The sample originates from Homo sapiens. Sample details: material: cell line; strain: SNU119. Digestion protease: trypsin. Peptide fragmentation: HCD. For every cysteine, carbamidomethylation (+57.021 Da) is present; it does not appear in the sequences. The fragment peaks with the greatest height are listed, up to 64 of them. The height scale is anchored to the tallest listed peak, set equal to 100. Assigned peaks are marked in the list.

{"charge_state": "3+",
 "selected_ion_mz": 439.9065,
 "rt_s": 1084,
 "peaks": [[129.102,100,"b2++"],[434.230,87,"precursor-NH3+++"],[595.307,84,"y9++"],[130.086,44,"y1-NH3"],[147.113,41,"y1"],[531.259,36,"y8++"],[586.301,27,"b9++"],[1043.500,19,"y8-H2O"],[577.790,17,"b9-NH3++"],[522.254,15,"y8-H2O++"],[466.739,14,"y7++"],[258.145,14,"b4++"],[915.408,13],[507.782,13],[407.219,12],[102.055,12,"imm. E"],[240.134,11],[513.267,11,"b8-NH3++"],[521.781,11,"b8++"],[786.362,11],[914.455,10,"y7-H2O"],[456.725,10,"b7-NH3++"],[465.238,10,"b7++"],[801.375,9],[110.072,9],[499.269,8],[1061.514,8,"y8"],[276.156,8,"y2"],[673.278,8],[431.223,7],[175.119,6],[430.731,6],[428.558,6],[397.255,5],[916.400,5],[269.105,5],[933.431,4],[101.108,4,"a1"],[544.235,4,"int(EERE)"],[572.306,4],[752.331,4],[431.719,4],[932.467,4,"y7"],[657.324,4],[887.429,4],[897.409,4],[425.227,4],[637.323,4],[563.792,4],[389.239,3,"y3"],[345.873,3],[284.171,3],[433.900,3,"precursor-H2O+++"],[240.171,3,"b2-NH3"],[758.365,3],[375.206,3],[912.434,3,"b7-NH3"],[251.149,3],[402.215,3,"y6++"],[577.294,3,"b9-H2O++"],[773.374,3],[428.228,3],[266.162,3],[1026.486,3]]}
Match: KKEEREEIEK [high]
Chemical formula: C55H96N16O21
Error: +3.1 ppm
Backbone bonds with an ion: 7 of 9
Source protein: LIM domain only protein 7 (LMO7, Q8WWI1)
Precursor neutral mass: 1316.698 Da